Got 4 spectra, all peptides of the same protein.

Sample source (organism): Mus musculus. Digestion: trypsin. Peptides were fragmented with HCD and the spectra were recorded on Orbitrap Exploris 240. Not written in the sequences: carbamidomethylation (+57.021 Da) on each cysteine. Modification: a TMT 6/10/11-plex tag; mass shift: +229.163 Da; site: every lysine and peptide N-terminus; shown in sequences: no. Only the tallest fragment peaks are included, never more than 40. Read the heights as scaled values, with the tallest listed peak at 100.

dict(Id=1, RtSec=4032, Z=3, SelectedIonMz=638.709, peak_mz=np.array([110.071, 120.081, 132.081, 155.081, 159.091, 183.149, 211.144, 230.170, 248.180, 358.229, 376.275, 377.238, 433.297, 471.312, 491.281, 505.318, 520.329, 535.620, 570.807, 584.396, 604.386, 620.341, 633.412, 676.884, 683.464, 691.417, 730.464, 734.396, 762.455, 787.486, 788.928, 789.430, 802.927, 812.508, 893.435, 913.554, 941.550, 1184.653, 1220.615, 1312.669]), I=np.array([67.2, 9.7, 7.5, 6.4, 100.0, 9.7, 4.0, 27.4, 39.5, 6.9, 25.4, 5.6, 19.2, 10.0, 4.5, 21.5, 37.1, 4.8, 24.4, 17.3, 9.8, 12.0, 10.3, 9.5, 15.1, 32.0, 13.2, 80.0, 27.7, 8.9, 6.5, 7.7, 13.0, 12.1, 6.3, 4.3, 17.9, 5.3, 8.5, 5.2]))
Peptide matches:
#1 QLLVEEWGPLSGK, 99%
Peaks accounted for: 376.28 y1, 433.30 y2, 520.33 y3, 633.41 y4, 730.46 y5, 787.49 y6, 358.23 b1, 471.31 b2, 584.40 b3, 683.46 b4, 812.51 b5, 941.55 b6, 1184.65 b8, 913.55 a6, 159.09 imm(W), 230.17 cleaved tag

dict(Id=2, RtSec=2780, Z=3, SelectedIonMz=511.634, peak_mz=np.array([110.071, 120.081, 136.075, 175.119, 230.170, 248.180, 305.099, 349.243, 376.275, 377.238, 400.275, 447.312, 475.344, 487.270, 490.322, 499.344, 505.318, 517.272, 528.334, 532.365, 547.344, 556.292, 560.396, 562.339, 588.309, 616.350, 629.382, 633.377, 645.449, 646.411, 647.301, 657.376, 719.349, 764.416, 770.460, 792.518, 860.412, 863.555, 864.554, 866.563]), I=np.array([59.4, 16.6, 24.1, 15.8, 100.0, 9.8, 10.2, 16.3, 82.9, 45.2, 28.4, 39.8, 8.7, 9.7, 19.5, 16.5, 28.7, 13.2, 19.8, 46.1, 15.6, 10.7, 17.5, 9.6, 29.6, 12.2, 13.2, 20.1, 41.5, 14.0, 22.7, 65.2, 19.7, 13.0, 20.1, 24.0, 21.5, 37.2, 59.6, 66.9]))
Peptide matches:
#1 EQCVNLLAK, 99%
Peaks accounted for: 376.28 y1, 447.31 y2, 560.40 y3, 487.27 b2, 647.30 b3, 860.41 b5, 230.17 cleaved tag

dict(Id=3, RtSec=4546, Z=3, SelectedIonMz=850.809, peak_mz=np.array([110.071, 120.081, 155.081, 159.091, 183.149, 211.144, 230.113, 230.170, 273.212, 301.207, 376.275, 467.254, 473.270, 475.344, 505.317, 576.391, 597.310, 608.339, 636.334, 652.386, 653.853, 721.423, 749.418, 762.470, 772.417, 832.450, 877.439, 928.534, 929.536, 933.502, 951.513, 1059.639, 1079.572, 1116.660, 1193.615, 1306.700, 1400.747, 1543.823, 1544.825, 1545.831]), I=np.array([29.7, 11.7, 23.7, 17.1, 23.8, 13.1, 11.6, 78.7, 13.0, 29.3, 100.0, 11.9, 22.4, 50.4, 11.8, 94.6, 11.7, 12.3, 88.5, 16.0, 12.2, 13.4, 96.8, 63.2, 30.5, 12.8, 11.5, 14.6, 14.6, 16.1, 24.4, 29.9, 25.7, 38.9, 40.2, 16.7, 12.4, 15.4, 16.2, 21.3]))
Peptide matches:
#1 GWYITTQNLQGPLSWTVK, 99%
Peaks accounted for: 376.28 y1, 475.34 y2, 576.39 y3, 762.47 y4, 1059.64 y7, 1116.66 y8, 473.27 b2, 636.33 b3, 749.42 b4, 951.51 b6, 1079.57 b7, 1193.62 b8, 1306.70 b9, 832.45 b5-H2O, 933.50 b6-H2O, 608.34 a3, 721.42 a4, 155.08 internal GP, 183.15 internal PL-CO, 211.14 internal PL, 230.11 internal TQ, 159.09 imm(W), 230.17 cleaved tag

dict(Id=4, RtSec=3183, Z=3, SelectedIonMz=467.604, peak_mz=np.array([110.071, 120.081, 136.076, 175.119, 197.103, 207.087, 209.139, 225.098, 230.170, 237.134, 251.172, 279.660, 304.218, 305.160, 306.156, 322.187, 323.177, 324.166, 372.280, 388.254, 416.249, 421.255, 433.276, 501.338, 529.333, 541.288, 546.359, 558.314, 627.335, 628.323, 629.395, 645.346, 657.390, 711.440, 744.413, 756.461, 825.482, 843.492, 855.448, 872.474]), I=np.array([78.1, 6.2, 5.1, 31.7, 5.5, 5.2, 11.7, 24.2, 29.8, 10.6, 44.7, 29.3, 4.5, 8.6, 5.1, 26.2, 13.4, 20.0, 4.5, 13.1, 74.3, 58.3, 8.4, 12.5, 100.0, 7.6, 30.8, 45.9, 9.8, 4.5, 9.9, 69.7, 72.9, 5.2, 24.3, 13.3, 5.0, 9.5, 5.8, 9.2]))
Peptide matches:
#1 WIQVSHVFR, 99%
Peaks accounted for: 175.12 y1, 322.19 y2, 421.26 y3, 558.31 y4, 279.66 y4^2, 645.35 y5, 323.18 y5^2, 744.41 y6, 872.47 y7, 416.25 b1, 529.33 b2, 657.39 b3, 756.46 b4, 843.49 b5, 305.16 y2-NH3, 541.29 y4-NH3, 627.34 y5-H2O, 628.32 y5-NH3, 855.45 y7-NH3, 825.48 b5-H2O, 388.25 a1, 501.34 a2, 629.40 a3, 197.10 internal SH-CO, 207.09 internal SH-H2O, 209.14 internal HV-CO, 225.10 internal SH, 237.13 internal HV, 306.16 internal VSH-H2O, 324.17 internal VSH, 110.07 imm(H), 120.08 imm(F), 230.17 cleaved tag

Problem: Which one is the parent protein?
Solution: F-box only protein 50 (Nccrp1, G3X9C2).

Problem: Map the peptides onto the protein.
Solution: QLLVEEWGPLSGK (62-74), GWYITTQNLQGPLSWTVK (129-146), EQCVNLLAK (147-155), WIQVSHVFR (218-226).

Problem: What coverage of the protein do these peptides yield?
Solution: 18% of the protein: 49 of 266 residues.